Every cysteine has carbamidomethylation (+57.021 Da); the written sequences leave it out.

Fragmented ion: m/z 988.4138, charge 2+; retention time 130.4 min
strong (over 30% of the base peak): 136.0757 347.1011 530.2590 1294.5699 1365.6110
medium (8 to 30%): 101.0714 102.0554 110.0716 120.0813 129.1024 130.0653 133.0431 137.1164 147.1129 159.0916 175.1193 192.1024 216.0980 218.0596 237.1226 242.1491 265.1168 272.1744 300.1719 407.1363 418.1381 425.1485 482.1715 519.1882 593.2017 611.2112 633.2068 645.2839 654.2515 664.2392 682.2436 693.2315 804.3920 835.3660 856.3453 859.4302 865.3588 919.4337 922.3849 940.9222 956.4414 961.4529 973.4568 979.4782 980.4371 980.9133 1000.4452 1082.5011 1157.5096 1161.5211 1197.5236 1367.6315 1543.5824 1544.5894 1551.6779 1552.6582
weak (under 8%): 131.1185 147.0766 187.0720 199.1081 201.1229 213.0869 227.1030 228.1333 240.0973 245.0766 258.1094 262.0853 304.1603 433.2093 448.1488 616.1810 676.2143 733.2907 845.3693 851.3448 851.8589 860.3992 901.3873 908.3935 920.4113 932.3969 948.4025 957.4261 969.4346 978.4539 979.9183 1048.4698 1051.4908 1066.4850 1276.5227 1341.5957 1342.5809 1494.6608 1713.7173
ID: YTCGEAPDYDRSQWLD
How sure: 0.99
Competing matches: -
Precursor error: +3.9 ppm; Backbone bonds with an ion: 11 of 15; Protein: Glutathione S-transferase Mu 3 (GSTM3, P21266); Protein positions: 37-52; Protein's organism: Homo sapiens
Annotated peaks:
ion	m/z
y3 +WLD	433.2093
y6 +RSQ	804.3920
y7 +D	919.4337
y8 +Y	1082.5011
y9 +D	1197.5236
y10 +P	1294.5699
y11 +A	1365.6110
y12 +E	1494.6608
y13 +G	1551.6779
y14++ +C	856.3453
b2 +YT	265.1168
b3 +C	425.1485
b4 +G	482.1715
b5 +E	611.2112
b6 +A	682.2436
b13	1543.5824
b14++ +W	865.3588
b3-H2O	407.1363
b5-H2O	593.2017
b6-H2O	664.2392
a2	237.1226
internal-GEA-H2O	240.0973
internal-GEA	258.1094
internal-CGE	347.1011
internal-CGEA	418.1381
internal-TCGE	448.1488
Q immonium	101.0714
E immonium	102.0554
C(cam) immonium	133.0431
Y immonium	136.0757
W immonium	159.0916
b13 isotope	1544.5894

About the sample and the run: Sample organism: Homo sapiens. Sample conditions: material: breast tumour tissue (FFPE) spiked with super-SILAC mix. Frag. method: HCD.